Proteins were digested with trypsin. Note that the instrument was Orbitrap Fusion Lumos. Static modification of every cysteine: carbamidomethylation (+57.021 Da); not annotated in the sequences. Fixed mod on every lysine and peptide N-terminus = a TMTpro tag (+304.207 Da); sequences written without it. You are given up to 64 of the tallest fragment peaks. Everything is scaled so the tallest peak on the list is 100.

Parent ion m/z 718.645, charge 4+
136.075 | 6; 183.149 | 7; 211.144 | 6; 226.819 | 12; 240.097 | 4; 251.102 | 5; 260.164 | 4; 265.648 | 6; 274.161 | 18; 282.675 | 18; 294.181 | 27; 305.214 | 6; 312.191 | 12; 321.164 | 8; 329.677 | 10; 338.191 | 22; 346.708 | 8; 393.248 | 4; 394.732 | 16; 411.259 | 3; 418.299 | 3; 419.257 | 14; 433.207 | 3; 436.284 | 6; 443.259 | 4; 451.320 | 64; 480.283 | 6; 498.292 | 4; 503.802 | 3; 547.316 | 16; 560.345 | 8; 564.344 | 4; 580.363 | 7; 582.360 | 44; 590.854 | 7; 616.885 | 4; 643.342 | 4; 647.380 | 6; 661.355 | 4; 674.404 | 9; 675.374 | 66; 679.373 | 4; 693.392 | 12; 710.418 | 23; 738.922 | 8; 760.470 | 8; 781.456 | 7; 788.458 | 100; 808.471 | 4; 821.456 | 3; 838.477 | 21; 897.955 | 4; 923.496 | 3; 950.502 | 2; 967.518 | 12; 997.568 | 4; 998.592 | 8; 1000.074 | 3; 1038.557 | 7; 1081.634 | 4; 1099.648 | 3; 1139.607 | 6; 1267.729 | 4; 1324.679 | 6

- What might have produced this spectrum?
  NQQLPLTVSYVGQTAEGAQMK 99%

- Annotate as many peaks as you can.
  y1 451.320, y2 582.360, y3 710.418, y4 781.456, y5 838.477, y6 967.518, y7 1038.557, y8 1139.607, y10 1324.679, b1 419.257, b2 547.316, b3 675.374, b4 788.458, b6 998.592, b7 1099.648, y3-NH3 693.392, y5-NH3 821.456, y6-NH3 950.502, b7-H2O 1081.634, b9-H2O 1267.729, a3 647.380, LP-CO internal 183.149, LP internal 211.144, SY internal 251.102, PLT-H2O internal 294.181, PLT internal 312.191, PLTV internal 411.259, PLTVS internal 498.292, PLTVSY internal 661.355, Y immonium 136.075, cleaved tag 305.214

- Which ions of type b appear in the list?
  b1, b2, b3, b4, b6 and b7.

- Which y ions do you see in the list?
  y1, y2, y3, y4, y5, y6, y7, y8 and y10.

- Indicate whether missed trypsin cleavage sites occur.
  No, none.